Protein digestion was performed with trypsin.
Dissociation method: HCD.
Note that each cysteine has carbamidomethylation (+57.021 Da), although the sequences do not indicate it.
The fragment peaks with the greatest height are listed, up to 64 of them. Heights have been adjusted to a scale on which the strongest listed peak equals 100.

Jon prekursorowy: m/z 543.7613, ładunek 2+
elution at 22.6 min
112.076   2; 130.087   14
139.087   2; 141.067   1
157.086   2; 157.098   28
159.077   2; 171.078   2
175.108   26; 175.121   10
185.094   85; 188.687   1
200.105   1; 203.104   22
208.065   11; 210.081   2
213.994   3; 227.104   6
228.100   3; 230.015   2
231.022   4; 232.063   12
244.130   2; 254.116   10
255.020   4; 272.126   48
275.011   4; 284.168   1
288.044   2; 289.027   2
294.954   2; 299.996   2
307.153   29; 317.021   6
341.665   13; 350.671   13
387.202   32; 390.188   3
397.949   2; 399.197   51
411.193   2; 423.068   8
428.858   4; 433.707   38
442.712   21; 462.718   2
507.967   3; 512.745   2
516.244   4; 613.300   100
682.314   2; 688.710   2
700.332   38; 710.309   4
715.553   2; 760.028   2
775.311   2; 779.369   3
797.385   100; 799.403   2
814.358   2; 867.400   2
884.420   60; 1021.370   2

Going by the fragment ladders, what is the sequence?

The precursor, m/z 543.7613 with charge state 2+, has neutral mass 1085.508 Da.

From the C-terminus, the y series, with water plus one proton (19.018) as its origin:
y1 175.121: +156.103 = R
y3 387.202: +212.081 = perhaps D + P (order unknown)
y4 516.244: +129.042 = E
y5 613.300: +97.056 = P
y6 700.332: +87.032 = S
y7 797.385: +97.053 = P
y8 884.420: +87.035 = S
Gap from the last y ion to MH+: 202.10 = perhaps A + M, or T + T (order unknown)

From these steps alone: [gap 202.10]SPSPE[gap 212.081]R.

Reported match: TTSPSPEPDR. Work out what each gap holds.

- TT: calculated 202.095, observed 202.10
- PD: calculated 212.080, observed 212.081
Total: 1085.499 Da calculated, 1085.508 Da from the precursor.

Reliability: 99%
Peak identities:
a2: 175.108
y1: 175.121
b2-18: 185.094
b2: 203.104
internal PE: 227.104
b3-18: 272.126
y5^2: 307.153
y6-18^2: 341.665
y6^2: 350.671
y3: 387.202
y7-18^2: 390.188
y7^2: 399.197
internal PSPE: 411.193
y8-18^2: 433.707
y8^2: 442.712
y4: 516.244
y5: 613.300
b7-18: 682.314
y6: 700.332
b8-18: 779.369
y7: 797.385
y8-17: 867.400
y8: 884.420